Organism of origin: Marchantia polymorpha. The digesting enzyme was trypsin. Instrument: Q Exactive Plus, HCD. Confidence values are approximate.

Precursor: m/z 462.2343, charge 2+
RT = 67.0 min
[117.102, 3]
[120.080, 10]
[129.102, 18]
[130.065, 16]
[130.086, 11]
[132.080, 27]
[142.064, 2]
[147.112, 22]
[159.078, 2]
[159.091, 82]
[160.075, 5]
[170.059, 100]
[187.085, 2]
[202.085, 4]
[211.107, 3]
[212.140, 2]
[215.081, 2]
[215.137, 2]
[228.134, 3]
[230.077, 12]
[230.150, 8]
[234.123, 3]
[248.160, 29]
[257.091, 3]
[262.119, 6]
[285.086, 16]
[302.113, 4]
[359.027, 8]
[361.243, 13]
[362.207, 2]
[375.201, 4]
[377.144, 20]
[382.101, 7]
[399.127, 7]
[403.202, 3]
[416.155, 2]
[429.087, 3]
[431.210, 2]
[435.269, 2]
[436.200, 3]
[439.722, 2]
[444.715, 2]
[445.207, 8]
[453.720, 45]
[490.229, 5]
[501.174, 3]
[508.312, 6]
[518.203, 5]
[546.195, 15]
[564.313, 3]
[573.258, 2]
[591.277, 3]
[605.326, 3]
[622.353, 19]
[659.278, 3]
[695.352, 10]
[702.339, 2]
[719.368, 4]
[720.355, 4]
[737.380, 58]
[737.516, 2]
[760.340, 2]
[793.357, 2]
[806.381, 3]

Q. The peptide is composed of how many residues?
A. Length: 7 residues.

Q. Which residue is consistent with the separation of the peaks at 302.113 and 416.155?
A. The residue matching the gap of 114.042 is asparagine (N), residue mass 114.043.

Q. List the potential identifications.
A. {"WDNFLTK": "99%"}

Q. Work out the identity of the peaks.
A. 120.080 (Imm-F) | 129.102 (y1-H2O) | 130.086 (y1-NH3) | 147.112 (y1) | 159.091 (Imm-W) | 215.137 (LT internal) | 230.077 (DN internal) | 230.150 (y2-H2O) | 234.123 (NF-CO internal) | 248.160 (y2) | 262.119 (NF internal) | 302.113 (b2) | 361.243 (y3) | 362.207 (FLT internal) | 375.201 (NFL internal) | 377.144 (DNF internal) | 399.127 (b3-NH3) | 416.155 (b3) | 453.720 (precursor-NH3++) | 490.229 (DNFL internal) | 508.312 (y4) | 546.195 (b4-NH3) | 605.326 (y5-NH3) | 622.353 (y5) | 659.278 (b5-NH3) | 719.368 (y6-H2O) | 720.355 (y6-NH3) | 737.380 (y6)

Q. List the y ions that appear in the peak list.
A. y1, y2, y3, y4, y5 and y6.

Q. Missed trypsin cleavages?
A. Missed sites: 0.

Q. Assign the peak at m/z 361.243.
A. That's y3 at m/z 361.243, in other words the last 3 residues (LTK), charge 1+.

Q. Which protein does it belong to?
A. Photosystem I P700 chlorophyll a apoprotein A2 (psaB, P06408), residues 209 to 215.